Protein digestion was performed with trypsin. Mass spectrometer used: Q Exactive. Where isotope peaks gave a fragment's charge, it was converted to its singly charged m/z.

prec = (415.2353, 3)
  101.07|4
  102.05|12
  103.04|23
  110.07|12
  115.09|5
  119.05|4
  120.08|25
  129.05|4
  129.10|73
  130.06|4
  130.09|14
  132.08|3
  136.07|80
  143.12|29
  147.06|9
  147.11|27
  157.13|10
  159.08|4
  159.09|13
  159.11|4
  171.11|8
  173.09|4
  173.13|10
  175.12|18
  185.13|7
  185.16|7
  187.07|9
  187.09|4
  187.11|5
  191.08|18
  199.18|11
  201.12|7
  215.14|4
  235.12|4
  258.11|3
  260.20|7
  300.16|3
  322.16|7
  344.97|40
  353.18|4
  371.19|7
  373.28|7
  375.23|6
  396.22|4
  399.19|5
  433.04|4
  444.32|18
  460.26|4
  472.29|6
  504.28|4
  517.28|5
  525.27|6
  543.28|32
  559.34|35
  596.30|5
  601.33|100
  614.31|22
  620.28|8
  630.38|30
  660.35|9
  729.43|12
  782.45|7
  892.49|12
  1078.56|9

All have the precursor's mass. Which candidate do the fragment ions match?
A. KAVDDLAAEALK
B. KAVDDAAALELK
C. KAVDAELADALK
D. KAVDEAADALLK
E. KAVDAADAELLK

Answer: D

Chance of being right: 99%
Fragment annotation:
- y1+, 147.11
- y2+, 260.20
- y3+, 373.28
- y4+, 444.32
- y5+, 559.34
- y6+, 630.38
- b5+, 543.28
- b6+, 614.31
- y1-H2O+, 129.10
- y1-NH3+, 130.09
- b4-H2O+, 396.22
- b5-H2O+, 525.27
- b6-H2O+, 596.30
- internal AAD, 258.11
- E immonium, 102.05